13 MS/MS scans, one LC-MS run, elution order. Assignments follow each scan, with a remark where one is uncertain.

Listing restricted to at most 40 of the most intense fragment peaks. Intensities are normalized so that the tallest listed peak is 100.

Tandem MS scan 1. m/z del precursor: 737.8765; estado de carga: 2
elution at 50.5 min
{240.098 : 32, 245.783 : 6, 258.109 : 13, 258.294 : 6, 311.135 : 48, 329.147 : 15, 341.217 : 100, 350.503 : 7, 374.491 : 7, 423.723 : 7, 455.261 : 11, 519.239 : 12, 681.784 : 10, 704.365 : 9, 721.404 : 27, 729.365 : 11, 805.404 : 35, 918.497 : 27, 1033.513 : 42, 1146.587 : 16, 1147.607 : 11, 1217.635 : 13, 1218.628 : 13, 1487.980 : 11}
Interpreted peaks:
519.24	y4
704.37	y5
805.40	y6
918.50	y7
1033.51	y8
1146.59	y9
1217.64	y10
258.11	b2
329.15	b3
240.10	b2-H2O
311.14	b3-H2O
729.37	prec-NH3^2
1218.63	y10 13C
Candidates:
1. EQALDITK[Carbamidomethyl]NEEK, probability 0.35
2. EQALDLTK[Carbamidomethyl]NEEK, probability 0.35
These differ only by I and L, which have the same mass.

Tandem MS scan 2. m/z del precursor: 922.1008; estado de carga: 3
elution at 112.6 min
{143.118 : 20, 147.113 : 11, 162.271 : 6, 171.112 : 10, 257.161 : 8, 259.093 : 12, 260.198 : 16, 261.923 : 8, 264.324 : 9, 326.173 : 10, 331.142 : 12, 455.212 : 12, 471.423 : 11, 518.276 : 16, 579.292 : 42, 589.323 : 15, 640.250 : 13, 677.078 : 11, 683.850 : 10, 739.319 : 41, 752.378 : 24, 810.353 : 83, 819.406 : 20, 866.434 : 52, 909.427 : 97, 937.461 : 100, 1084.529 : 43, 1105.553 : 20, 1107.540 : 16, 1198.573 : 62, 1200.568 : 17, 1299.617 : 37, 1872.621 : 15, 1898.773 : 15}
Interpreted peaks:
147.11	y1
260.20	y2
518.28	y4
589.32	y5
752.38	y6
866.43	y7
937.46	y8
1084.53	y9
1198.57	y10
1299.62	y11
171.11	b2
331.14	b3
810.35	b8
909.43	b9
455.21	b9^2
1105.55	b11
143.12	a2
259.09	internal EE
326.17	internal PVE
Candidates:
1. VAC[Carbamidomethyl]GGVEHVPVEETTNFANYAEELK via the M+1 peak, probability 0.99
Modifications: carbamidomethylation on C3
Chemical formula: C120H183N31O42S
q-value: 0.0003
Residues the ladder does not order: V1-A2, G4-H8, P10-V11, E12-T14

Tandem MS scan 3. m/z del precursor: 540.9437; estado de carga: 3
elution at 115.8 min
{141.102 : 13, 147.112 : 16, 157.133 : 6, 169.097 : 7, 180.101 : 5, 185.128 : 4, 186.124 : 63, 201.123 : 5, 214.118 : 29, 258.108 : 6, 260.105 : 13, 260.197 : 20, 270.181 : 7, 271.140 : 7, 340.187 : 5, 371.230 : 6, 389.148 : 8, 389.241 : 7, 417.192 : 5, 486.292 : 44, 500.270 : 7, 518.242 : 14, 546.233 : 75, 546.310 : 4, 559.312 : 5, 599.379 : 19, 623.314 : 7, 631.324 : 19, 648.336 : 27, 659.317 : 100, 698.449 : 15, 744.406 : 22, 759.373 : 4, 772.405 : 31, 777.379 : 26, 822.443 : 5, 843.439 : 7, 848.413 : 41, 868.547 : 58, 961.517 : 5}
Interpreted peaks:
147.11	y1
260.20	y2
389.24	y3
648.34	y5
777.38	y6
848.41	y7
961.52	y8
417.19	b3
546.23	b4
659.32	b5
772.41	b6
843.44	b7
371.23	y3-H2O
500.27	y4-NH3
631.32	y5-NH3
759.37	y6-H2O
518.24	a4
744.41	a6
157.13	internal LA-CO
185.13	internal LA
258.11	internal QE
260.11	internal MQ
389.15	internal EMQ
Candidates:
1. RMEELLAEMQELK via the M+1 peak, probability 0.99
Modifications: none
Chemical formula: C68H118N18O23S2
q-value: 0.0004
Protein: Uncharacterized protein (Bd3018, Q6MIX7)
Residues the ladder does not order: R1-E3, M9-Q10

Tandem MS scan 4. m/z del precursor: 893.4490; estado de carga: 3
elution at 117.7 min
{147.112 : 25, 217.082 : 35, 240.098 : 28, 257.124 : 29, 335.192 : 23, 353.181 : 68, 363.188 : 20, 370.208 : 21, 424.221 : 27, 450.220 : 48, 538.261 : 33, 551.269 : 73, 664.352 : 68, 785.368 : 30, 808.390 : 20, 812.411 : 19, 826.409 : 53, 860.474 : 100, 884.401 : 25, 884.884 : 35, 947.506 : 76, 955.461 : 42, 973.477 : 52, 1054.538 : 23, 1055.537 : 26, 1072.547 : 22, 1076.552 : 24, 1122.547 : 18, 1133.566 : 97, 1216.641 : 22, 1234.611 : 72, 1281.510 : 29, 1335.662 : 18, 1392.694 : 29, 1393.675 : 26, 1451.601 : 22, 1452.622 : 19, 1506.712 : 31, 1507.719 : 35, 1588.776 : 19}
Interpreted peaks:
147.11	y1
363.19	y3
450.22	y4
551.27	y5
664.35	y6
860.47	y8
947.51	y9
1076.55	y10
1133.57	y11
1234.61	y12
1335.66	y13
1392.69	y14
1506.71	y15
257.12	b2
370.21	b3
826.41	b9
973.48	b10
1072.55	b11
1588.78	y16-NH3
240.10	b2-NH3
353.18	b3-NH3
424.22	b4-NH3
538.26	b6-NH3
808.39	b9-H2O
955.46	b10-H2O
1054.54	b11-H2O
217.08	internal ES
1055.54	b11-H2O 13C
1507.72	y15 13C
Candidates:
1. QQLAGGVDGFVVNGTTGESPVLTSSEK via the M+1 peak, probability 0.98
Modifications: none
Chemical formula: C114H185N31O43
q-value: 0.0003
Protein: 4-hydroxy-tetrahydrodipicolinate synthase (dapA, Q6MRM9)
Residues the ladder does not order: A4-G9, P20-V21, S25-E26

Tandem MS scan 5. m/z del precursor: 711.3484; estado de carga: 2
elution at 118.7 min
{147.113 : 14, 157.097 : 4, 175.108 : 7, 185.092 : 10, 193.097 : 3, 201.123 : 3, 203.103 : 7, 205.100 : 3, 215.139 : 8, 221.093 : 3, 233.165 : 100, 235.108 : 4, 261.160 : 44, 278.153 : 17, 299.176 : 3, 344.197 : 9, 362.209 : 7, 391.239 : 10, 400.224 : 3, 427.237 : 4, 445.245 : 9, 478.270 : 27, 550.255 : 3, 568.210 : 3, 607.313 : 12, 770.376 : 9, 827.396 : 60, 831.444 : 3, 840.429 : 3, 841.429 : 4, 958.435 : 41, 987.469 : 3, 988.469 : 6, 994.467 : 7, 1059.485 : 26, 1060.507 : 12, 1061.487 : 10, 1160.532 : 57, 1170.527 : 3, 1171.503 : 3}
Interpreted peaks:
147.11	y1
278.15	y2
391.24	y3
478.27	y4
607.31	y5
770.38	y6
827.40	y7
958.44	y8
1059.49	y9
1160.53	y10
261.16	b2
362.21	b3
344.20	b3-H2O
445.25	b4-H2O
233.17	a2
175.11	internal TT-CO
185.09	internal TT-H2O
193.10	internal GY-CO
201.12	internal SL
203.10	internal TT
215.14	internal LT
221.09	internal GY
Candidates:
1. FLTTMGYESLMK via the M+1 peak, probability 0.99
Modifications: none
Chemical formula: C64H101N13O19S2
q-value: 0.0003
Protein: Porin (B9G79_16185, A0A1Z3NC22)
Residues the ladder does not order: F1-L2

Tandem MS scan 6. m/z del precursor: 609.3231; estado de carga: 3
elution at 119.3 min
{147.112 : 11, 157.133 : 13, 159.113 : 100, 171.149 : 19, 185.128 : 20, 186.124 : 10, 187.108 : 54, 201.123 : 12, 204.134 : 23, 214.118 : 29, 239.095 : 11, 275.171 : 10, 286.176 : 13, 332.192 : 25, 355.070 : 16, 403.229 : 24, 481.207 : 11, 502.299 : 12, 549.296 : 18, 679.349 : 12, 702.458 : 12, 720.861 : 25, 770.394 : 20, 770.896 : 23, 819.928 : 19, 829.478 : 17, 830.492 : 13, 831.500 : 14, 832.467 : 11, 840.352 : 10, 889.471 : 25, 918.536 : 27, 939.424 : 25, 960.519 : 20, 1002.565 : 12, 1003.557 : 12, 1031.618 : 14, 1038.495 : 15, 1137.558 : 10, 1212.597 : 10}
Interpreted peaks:
147.11	y1
204.13	y2
275.17	y3
332.19	y4
403.23	y5
502.30	y6
829.48	y9
960.52	y10
549.30	y11^2
1212.60	y12
720.86	y14^2
770.39	y15^2
819.93	y16^2
187.11	b2
286.18	b3
186.12	y2-H2O
159.11	a2
481.21	internal DIDH
770.90	y15^2 13C
Candidates:
1. SVVVDIDHMEVVVAGAGK via the M+1 peak, probability 0.99
Modifications: none
Chemical formula: C79H133N21O26S
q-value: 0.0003
Protein: DUF4382 domain-containing protein (B9G79_04690, A0A1Z3N622)
Residues the ladder does not order: S1-V2, D5-I6, E10-V12

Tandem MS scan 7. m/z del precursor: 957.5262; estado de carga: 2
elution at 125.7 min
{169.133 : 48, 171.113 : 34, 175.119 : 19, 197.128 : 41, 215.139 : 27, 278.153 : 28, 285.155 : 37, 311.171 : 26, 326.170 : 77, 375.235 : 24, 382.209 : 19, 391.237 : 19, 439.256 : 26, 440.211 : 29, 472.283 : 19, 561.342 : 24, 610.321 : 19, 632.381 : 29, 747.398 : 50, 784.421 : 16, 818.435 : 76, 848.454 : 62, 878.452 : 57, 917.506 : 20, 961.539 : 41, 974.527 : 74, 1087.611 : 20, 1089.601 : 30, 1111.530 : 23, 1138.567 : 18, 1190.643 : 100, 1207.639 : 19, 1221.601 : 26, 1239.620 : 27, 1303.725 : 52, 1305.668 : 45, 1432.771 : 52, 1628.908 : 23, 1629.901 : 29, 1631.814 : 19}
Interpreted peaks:
278.15	y2
391.24	y3
561.34	y5
632.38	y6
848.45	y8
961.54	y9
1089.60	y10
1190.64	y11
1303.73	y12
1432.77	y13
1628.91	y15
171.11	b2
285.16	b3
382.21	b4
610.32	b6
311.17	internal NPV
326.17	internal PVE
439.26	internal PVEI
440.21	internal NPVE
1629.90	y15 13C
Candidates:
1. VANPVEITQISEAGLIMK via the M+1 peak, probability 0.99
Modifications: none
Chemical formula: C84H145N21O27S
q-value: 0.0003
Protein: Uncharacterized protein (B9G79_08075, A0A1Z3N7Y7)
Residues the ladder does not order: V1-A2, S11-E12, G14-L15, M17-K18

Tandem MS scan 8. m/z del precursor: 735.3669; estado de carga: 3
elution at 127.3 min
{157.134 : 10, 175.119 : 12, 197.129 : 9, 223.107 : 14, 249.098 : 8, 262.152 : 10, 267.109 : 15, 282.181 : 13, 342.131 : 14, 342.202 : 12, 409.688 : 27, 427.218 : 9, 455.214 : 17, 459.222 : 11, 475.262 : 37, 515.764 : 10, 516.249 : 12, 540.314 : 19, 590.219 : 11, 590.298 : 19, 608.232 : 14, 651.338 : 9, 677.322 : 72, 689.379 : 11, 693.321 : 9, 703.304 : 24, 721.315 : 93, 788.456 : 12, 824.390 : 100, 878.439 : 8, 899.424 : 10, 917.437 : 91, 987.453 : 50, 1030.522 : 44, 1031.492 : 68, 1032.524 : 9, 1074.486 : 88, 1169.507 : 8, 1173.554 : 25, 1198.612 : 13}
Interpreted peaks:
175.12	y1
262.15	y2
475.26	y4
677.32	y6
824.39	y7
987.45	y8
1074.49	y9
1173.55	y10
267.11	b2
608.23	b5
721.32	b6
409.69	b7^2
917.44	b8
459.22	b8^2
1030.52	b9
515.76	b9^2
249.10	b2-H2O
590.22	b5-H2O
703.30	b6-H2O
899.42	b8-H2O
1198.61	b11-H2O
693.32	a6
197.13	internal PV
342.13	internal PED
455.21	internal PEDI
651.34	internal PEDIPV
Candidates:
1. EHPEDIPVLVSYFSDNVSR via the M+1 peak, probability 0.90
Modifications: none
Chemical formula: C98H147N25O33
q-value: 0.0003
Protein: Fis family transcriptional regulator (B9G79_04180, A0A1Z3N5Q4)
Residues the ladder does not order: E1-H2, P3-D5, S14-D15, N16-V17

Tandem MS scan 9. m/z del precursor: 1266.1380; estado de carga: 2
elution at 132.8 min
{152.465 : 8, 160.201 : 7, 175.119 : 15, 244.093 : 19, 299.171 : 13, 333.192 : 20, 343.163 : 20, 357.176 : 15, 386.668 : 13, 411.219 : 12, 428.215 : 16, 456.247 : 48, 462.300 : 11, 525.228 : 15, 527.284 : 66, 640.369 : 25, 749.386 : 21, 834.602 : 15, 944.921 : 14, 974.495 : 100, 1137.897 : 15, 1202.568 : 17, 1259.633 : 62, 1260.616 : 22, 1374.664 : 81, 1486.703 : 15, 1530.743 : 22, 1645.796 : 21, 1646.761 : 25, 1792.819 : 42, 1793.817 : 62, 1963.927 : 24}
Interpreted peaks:
333.19	y2
749.39	y6
974.50	y8
1259.63	y11
1374.66	y12
1530.74	y14
1645.80	y15
1792.82	y16
456.25	b5
640.37	b7
244.09	internal DGA
357.18	internal LDGA
1793.82	y16 13C
Candidates:
1. VLDGAIAVFDGVN[Deamidated]GVEPQSETVWK, probability 0.85
Modifications: deamidation on N13
Chemical formula: C114H175N27O38
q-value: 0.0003
Protein: Elongation factor G 1 (fusA1, Q6MJ13)
Residues the ladder does not order: V1-A5, I6-A7, G11-V12, G14-E16, P17-Q18, S19-V22, W23-K24

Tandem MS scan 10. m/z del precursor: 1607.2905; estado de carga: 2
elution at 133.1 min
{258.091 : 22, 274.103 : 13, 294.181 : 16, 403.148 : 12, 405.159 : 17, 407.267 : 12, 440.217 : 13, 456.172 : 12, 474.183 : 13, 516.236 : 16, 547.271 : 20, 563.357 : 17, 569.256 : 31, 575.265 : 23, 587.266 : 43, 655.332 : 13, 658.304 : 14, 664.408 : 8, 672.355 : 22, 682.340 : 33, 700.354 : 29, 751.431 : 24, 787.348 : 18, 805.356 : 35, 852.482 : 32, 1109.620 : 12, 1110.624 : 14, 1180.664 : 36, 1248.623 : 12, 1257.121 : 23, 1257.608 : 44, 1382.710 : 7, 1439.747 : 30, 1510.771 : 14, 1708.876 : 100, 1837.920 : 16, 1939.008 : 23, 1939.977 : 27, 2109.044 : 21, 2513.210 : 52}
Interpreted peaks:
294.18	y2
407.27	y3
563.36	y5
664.41	y6
751.43	y7
852.48	y8
1109.62	y11
1180.66	y12
1382.71	y14
1439.75	y15
1510.77	y16
1708.88	y18
1837.92	y19
2109.04	y22
2513.21	y25
1257.12	y25^2
587.27	b6
700.35	b7
1248.62	y25-NH3^2
440.22	b5-H2O
569.26	b6-H2O
682.34	b7-H2O
672.36	a7
258.09	internal PC[Carbamidomethyl]
274.10	internal TGD
403.15	internal TGDE
405.16	internal PC[Carbamidomethyl]F
575.27	internal PC[Carbamidomethyl]FGL
1110.62	y11 13C
Candidates:
1. LATGDEIPC[Carbamidomethyl]FGLTEPTAGSDAGSITSTGVLFK via the M+1 peak, probability 0.99
Modifications: carbamidomethylation on C9
Chemical formula: C140H222N34O50S
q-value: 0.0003
Protein: Acyl-coenzyme A dehydrogenase (Bd2174, Q6ML47)
Residues the ladder does not order: L1-E6, P8-F10, G11-T13, P15-T16, S19-D20, G22-I24, G28-V29, F31-K32

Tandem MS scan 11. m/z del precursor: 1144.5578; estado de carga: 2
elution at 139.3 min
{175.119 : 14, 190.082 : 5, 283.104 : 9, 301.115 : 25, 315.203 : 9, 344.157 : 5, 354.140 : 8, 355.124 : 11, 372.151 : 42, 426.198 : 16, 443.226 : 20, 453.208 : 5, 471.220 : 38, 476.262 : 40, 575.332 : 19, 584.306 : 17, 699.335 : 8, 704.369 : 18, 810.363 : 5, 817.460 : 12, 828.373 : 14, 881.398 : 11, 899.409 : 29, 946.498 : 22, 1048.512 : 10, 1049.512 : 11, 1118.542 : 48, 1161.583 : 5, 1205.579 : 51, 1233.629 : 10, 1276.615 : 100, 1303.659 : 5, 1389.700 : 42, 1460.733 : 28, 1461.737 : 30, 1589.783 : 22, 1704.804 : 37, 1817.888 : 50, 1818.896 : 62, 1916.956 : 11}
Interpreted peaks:
175.12	y1
476.26	y4
575.33	y5
704.37	y6
817.46	y7
946.50	y8
1118.54	y10
1205.58	y11
1276.62	y12
1389.70	y13
1460.73	y14
1589.78	y15
1704.80	y16
1817.89	y17
1916.96	y18
301.12	b3
372.15	b4
471.22	b5
584.31	b6
699.34	b7
828.37	b8
899.41	b9
283.10	b3-H2O
354.14	b4-H2O
355.12	b4-NH3
453.21	b5-H2O
810.36	b8-H2O
881.40	b9-H2O
344.16	a4
443.23	a5
1461.74	y14 13C
1818.90	y17 13C
Candidates:
1. N[Deamidated]GQAVLDEAIASGDEIEVGPFR, probability 0.95
Modifications: deamidation on N1
Chemical formula: C98H154N26O37
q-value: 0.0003
Protein: FHA domain-containing protein (B9G79_14330, A0A1Z3NAZ7)
Residues the ladder does not order: N1-Q3, G13-D14, G19-F21

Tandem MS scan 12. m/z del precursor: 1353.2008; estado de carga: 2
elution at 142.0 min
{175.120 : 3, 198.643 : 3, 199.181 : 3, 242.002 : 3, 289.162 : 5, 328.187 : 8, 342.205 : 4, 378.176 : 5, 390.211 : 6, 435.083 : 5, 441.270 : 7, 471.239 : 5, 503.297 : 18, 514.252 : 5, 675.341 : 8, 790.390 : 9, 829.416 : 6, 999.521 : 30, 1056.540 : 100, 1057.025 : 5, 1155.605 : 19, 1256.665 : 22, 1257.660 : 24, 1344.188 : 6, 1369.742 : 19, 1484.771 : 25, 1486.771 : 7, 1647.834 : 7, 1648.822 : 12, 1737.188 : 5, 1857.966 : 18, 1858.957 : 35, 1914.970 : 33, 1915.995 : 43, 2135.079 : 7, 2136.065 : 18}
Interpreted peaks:
175.12	y1
289.16	y2
390.21	y3
503.30	y4
675.34	y6
999.52	y9
1056.54	y10
1155.61	y11
1256.67	y12
1369.74	y13
1484.77	y14
1647.83	y15
1857.97	y17
1914.97	y18
2135.08	y20
328.19	b3
441.27	b4
790.39	b7
1916.00	b18
829.42	b8-H2O
1344.19	prec-NH3^2
342.21	internal DLL
1257.66	y12 13C
1858.96	y17 13C
2136.07	y20 13C
Candidates:
1. VDLLEGYGPLYDLTVGPLNGDITNR via the M+1 peak, probability 0.99
Modifications: none
Chemical formula: C121H190N30O40
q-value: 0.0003
Protein: PhoD-like phosphatase metallophosphatase domain-containing protein (Bd2384, Q6MKK4)
Residues the ladder does not order: V1-L3, G6-Y7, P9-L10, P17-L18, G20-D21

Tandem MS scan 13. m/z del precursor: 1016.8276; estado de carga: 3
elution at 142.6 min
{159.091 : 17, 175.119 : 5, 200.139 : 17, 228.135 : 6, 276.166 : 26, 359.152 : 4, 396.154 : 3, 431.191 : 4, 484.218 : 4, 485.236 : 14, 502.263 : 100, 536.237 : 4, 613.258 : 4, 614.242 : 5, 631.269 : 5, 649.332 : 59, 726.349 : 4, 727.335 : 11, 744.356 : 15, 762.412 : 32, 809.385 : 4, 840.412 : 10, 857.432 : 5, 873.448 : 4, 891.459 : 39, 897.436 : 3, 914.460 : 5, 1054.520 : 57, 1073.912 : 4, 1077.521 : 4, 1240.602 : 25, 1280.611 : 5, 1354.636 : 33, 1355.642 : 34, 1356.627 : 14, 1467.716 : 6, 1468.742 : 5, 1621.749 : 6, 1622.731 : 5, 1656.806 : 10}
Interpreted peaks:
175.12	y1
276.17	y2
502.26	y4
649.33	y5
762.41	y6
891.46	y7
1054.52	y8
1240.60	y9
1354.64	y10
1467.72	y11
431.19	b5
631.27	b7
744.36	b8
857.43	b9
914.46	b10
1077.52	b11
485.24	y4-NH3
873.45	y7-H2O
484.22	b6-H2O
613.26	b7-H2O
614.24	b7-NH3
726.35	b8-H2O
727.34	b8-NH3
840.41	b9-NH3
897.44	b10-NH3
200.14	internal LN-CO
228.14	internal LN
159.09	imm. W
1355.64	y10 13C
Candidates:
1. ANSSAAEILGYSDLSTLNWYELFPETR via the M+1 peak, probability 0.98
Modifications: none
Chemical formula: C137H203N33O46
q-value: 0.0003
Protein: histidine kinase (B9G79_11280, A0A1Z3N9I2)
Residues the ladder does not order: A1-A5, A6-E7, S12-T16, P24-E25

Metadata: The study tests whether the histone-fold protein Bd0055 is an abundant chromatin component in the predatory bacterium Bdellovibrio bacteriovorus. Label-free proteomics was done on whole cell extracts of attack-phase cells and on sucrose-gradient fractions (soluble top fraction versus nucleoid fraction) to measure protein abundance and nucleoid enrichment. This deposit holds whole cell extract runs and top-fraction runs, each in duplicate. Experimental condition: organism: Bdellovibrio bacteriovorus; material: cells; extract: whole cell extract; method: Q Exactive, HCD, 120 min gradient. Proteolysis was carried out with trypsin. Fragmentation used: HCD.